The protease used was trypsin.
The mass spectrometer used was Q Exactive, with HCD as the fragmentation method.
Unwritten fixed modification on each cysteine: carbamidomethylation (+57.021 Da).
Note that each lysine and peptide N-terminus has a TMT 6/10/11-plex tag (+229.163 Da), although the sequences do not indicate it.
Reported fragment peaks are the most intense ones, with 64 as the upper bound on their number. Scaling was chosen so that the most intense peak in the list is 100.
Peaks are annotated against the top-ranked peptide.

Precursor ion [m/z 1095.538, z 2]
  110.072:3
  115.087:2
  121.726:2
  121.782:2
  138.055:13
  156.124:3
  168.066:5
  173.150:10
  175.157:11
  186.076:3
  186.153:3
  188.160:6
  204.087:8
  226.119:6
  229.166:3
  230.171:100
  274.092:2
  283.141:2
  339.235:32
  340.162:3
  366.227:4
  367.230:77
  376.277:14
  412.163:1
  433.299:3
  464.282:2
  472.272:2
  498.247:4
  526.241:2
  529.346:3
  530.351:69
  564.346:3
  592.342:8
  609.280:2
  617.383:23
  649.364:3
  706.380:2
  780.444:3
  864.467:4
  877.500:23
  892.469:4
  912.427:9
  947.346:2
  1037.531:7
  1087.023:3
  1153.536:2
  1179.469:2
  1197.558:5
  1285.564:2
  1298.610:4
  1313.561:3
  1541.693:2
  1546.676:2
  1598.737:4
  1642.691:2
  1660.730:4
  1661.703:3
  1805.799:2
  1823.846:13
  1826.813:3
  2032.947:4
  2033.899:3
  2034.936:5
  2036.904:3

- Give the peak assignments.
  y1 +K at 376.277, y2 +G at 433.299, y3 +P at 530.351, y4 +S at 617.383, y5 +Y at 780.444, y6 +P at 877.500, y7 +C at 1037.531, y8 +C at 1197.558, y9 +T at 1298.610, y12 +GGW at 1598.737, y14 +PQ at 1823.846, y14 2+ at 912.427, b1 +H at 367.230, b2 +P at 464.282, b3 +Q at 592.342, b4 +G at 649.364, b5 +G at 706.380, b6 +W at 892.469, b8 +TC at 1153.536, b12 at 1660.730, a1 at 339.235, a3 at 564.346, a6 at 864.467, precursor-NH3 2+ at 1087.023, internal-PQ at 226.119, internal-PQG at 283.141, internal-PQGG at 340.162, internal-PQGGW at 526.241, H immonium at 110.072, whole tag at 230.171

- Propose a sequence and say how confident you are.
  1. HPQGGWTCCPYSPGK: almost certain, 99%

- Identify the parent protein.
  Progranulin (LOC109196647, C7E2T9), residues 139 to 153; it is shared, with other genes numbering 2.

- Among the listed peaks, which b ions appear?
  b1, b2, b3, b4, b5, b6, b8 and b12.

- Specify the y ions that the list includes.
  y1, y2, y3, y4, y5, y6, y7, y8, y9, y12 and y14.

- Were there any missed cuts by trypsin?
  None present.